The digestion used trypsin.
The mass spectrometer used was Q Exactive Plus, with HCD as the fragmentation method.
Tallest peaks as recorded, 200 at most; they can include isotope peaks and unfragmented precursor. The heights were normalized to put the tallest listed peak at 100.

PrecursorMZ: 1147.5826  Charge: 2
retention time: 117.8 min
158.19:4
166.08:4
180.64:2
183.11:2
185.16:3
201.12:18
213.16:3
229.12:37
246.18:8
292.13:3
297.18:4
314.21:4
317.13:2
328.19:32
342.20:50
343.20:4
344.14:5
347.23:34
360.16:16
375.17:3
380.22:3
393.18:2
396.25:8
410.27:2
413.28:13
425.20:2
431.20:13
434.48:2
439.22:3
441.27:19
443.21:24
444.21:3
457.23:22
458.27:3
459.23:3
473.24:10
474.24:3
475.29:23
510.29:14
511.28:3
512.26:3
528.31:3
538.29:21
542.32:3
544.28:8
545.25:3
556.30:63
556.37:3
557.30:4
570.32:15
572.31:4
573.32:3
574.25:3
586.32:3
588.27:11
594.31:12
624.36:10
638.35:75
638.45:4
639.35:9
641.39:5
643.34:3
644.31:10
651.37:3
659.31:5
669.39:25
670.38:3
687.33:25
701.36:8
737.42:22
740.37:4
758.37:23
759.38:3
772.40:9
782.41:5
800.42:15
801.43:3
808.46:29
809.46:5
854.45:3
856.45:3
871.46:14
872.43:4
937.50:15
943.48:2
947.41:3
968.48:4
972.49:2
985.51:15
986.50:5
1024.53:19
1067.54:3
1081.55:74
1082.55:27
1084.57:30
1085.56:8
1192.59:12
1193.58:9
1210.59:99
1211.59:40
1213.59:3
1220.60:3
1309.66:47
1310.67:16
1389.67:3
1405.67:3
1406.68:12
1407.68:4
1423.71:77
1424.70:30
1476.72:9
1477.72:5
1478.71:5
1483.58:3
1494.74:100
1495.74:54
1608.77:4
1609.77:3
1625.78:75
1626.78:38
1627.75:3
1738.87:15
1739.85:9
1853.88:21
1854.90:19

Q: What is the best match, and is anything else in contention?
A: IDLVDLMANVEGSEAVYQTVK (confidence 0.99)

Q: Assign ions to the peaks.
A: y2 = 246.18, y3 = 347.23, y4 = 475.29, y5 = 638.35, y6 = 737.42, y7 = 808.46, y8 = 937.50, y9 = 1024.53, y10 = 1081.55, y11 = 1210.59, y12 = 1309.66, y13 = 1423.71, y14 = 1494.74, y15 = 1625.78, y16 = 1738.87, y17 = 1853.88, b2 = 229.12, b3 = 342.20, b4 = 441.27, b5 = 556.30, b7 = 800.42, b8 = 871.46, b9 = 985.51, b10 = 1084.57, y11-18 = 1192.59, y13-17 = 1406.68, y14-18 = 1476.72, y15-17 = 1608.77, b5-18 = 538.29, b6-18 = 651.37, b7-18 = 782.41, b9-17 = 968.48, b10-17 = 1067.54, a2 = 201.12, a3 = 314.21, a4 = 413.28, a5 = 528.31, LV-28 internal = 185.16, LV internal = 213.16, YQ internal = 292.13, MAN internal = 317.13, DLV internal = 328.19, DLM internal = 360.16, YQT-18 internal = 375.17, YQT internal = 393.18, DLMA internal = 431.20, DLVD internal = 443.21, VDLM internal = 459.23, b3+i = 343.20, b5+i = 557.30, y5+i = 639.35, b7+i = 801.43, y7+i = 809.46, y10+i = 1082.55, y11-18+i = 1193.58, y11+i = 1211.59, y12+i = 1310.67, y13-17+i = 1407.68, y13+i = 1424.70, y14-18+i = 1477.72, y14-18+2i = 1478.71, y14+i = 1495.74, y15-17+i = 1609.77, y15+i = 1626.78, y17+i = 1854.90

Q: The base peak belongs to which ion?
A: The signal at m/z 1494.74 is annotated y14: the last 14 residues (ANVEGSEAVYQTVK), charge 1+.